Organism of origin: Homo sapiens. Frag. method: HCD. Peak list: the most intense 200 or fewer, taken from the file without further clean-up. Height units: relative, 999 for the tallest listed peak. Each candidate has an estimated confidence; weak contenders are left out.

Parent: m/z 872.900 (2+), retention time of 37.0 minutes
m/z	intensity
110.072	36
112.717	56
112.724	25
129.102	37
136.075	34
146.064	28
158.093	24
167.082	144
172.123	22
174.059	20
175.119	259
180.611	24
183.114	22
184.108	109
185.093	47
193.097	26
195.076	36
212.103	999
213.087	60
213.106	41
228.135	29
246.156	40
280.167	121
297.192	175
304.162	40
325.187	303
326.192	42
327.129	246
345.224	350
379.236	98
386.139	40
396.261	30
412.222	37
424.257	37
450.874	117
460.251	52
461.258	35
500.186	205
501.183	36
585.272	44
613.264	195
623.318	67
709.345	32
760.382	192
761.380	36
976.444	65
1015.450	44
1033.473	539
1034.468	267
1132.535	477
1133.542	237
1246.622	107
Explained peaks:
175.119,y1 +R
246.156,y2 +A
345.224,y3 +V
460.251,y4 +D
623.318,y5 +Y
760.382,y6 +H
976.444,y8 +SE
1033.473,y9 +G
1132.535,y10 +V
174.059,b1 +(ac)-M
386.139,b3 +DP
500.186,b4 +N
613.264,b5 +I
158.093,y1-NH3
1015.450,y9-H2O
146.064,a1
585.272,a5
184.108,internal PN-CO
185.093,internal DP-CO
212.103,internal PN
213.087,internal DP
228.135,internal NI
325.187,internal PNI
327.129,internal DPN
424.257,internal PNIV
110.072,imm. H
136.075,imm. Y
213.106,internal PN iso1
326.192,internal PNI iso1
761.380,y6 iso1
1034.468,y9 iso1
1133.542,y10 iso1
Proposed peptides:
* (ac)-MDPNIVGSEHYDVAR (confidence 99%)
Formula: C74H113N21O26S
Monoisotopic mass: 1743.7886 Da
Explained intensity: 81%
Bond coverage: 12 of 14
From protein: ATP synthase F(1) complex subunit beta, mitochondrial (ATP5F1B, P06576)
Residues the ladder does not order: D2-P3, S8-E9